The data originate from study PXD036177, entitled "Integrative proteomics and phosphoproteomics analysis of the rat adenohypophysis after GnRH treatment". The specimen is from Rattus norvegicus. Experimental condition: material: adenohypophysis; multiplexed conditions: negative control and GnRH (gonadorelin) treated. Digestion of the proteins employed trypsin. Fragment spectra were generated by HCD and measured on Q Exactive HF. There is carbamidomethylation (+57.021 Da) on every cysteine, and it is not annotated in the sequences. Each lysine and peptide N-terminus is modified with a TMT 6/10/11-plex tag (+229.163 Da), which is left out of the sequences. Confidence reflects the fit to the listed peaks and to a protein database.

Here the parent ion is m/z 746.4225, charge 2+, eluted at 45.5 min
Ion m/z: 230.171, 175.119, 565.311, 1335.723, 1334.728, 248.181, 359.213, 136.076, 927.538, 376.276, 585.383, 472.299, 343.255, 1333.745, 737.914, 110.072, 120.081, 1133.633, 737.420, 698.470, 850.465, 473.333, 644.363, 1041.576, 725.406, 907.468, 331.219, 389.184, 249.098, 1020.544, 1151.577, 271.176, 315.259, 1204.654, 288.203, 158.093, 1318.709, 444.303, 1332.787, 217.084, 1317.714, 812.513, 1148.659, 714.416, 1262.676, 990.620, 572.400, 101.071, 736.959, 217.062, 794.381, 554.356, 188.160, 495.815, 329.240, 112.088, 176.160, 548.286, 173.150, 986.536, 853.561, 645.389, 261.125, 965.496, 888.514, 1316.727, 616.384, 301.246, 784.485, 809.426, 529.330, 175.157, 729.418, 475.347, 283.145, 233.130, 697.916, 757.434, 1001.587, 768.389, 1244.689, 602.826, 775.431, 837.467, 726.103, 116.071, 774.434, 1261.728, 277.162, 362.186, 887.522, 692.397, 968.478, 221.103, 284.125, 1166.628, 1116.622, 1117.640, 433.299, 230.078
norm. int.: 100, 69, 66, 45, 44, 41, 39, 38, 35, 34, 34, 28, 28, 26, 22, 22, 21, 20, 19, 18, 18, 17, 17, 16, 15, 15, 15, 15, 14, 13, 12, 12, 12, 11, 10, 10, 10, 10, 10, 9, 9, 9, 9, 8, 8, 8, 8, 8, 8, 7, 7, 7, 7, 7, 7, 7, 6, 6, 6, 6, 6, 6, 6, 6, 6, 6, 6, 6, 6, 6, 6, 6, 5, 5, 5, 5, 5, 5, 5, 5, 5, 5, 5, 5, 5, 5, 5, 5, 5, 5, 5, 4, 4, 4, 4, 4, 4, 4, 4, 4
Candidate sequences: {"ELLLNDNYLR": "99%"}
PTMs: only the fixed ones
Monoisotopic mass: 1490.8296 Da
Mass error: +0.6 ppm
Explained intensity: 49%
Source protein: poly(A)-specific ribonuclease (Cnot6l, A0A8I6AL98)
Position in protein: 119-128
Species: Rattus norvegicus
Peak assignments: cleaved tag (230.17) | y1 (175.12) | y4 (565.31) | b1 (359.21) | imm Y (136.08) | b6 (927.54) | b3 (585.38) | b2 (472.30) | prec-NH3++ (737.91) | y9 (1133.63) | prec-H2O++ (737.42) | b4 (698.47) | b7 (1041.58) | y7 (907.47) | a1 (331.22) | y6-NH3++ (389.18) | y8 (1020.54) | y2-NH3 (271.18) | b8 (1204.65) | y2 (288.20) | y1-NH3 (158.09) | b9 M+1 (1318.71) | a2 (444.30) | b9 (1317.71) | b5 (812.51) | y6 (794.38) | imm R-NH3 (112.09) | y4-NH3 (548.29) | y9-NH3 (1116.62) | ND internal (230.08)
Probably mixed in: LWDLTTGTTTR, 2+, precursor 747.41. Ions: b3 (644.36) | y8 (850.47) | y9 (965.50) | y10 (1151.58)